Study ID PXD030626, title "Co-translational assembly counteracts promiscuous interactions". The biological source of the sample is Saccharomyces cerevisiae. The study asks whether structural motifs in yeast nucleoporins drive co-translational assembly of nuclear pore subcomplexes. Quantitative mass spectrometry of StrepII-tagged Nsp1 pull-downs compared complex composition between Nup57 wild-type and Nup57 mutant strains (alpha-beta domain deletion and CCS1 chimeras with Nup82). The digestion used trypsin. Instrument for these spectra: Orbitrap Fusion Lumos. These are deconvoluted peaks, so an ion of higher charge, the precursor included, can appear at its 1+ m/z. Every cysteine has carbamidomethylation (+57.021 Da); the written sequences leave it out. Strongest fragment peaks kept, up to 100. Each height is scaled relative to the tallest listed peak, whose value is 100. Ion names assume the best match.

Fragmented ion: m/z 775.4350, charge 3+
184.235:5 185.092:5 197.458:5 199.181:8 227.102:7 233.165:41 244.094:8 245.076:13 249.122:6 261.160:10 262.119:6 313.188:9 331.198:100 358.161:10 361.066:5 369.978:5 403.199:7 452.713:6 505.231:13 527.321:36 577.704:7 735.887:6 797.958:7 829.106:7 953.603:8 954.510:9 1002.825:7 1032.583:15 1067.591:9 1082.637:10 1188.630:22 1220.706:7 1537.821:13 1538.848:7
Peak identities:
int. PS 185.092
a2 233.165
int. DE 245.076
b2 261.160
int. NF 262.119
y3-H2O 313.188
y3 331.198
int. DEL 358.161
b4 505.231
y5 527.321
y9 953.603
y18(2+) 1032.583
y10 1082.637
Proposed peptide: IFDELLLNFHELSLIPVPSK
Estimated probability: 90%
Modified residues: none | Calculated monoisotopic mass: 2323.2828 Da | Precursor mass error: +0.2 ppm | Taxon: Saccharomyces cerevisiae | Neutral mass: 2323.283 Da